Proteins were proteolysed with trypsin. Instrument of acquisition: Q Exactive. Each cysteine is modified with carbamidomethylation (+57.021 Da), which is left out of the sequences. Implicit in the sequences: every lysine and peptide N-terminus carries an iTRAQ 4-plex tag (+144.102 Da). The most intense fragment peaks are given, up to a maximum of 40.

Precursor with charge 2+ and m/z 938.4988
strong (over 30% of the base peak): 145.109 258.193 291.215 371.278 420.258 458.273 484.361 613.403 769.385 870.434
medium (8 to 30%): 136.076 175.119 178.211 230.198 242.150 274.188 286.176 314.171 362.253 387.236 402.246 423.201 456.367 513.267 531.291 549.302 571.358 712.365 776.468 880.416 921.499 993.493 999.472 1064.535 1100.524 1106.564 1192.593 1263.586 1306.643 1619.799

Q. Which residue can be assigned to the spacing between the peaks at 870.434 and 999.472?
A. Gap 129.038: glutamate (E), residue mass 129.043.

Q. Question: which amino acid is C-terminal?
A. Residue: lysine (K).

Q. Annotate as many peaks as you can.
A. [(291.22, "y1 +K"), (420.26, "y2 +E"), (549.30, "y3 +E"), (712.37, "y4 +Y"), (769.39, "y5 +G"), (870.43, "y6 +T"), (999.47, "y7 +E"), (1100.52, "y8 +T"), (1263.59, "y9 +Y"), (258.19, "b1 +L"), (371.28, "b2 +L"), (484.36, "b3 +L"), (613.40, "b4 +E"), (776.47, "b5 +Y"), (274.19, "y1-NH3"), (402.25, "y2-H2O"), (531.29, "y3-H2O"), (230.20, "a1"), (456.37, "a3"), (136.08, "Y immonium"), (145.11, "intact tag")]

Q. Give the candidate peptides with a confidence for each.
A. LLLEYTETGYEEK (confidence 99%)

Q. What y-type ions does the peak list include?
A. y1, y2, y3, y4, y5, y6, y7, y8 and y9.

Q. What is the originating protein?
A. Glutathione S-transferase Mu 6 (Gstm6, O35660), residues 19 to 31.

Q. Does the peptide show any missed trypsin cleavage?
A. There are none.

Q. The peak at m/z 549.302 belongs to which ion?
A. Peak at m/z 549.302, assigned y3: the last 3 residues (EEK), charge 1+.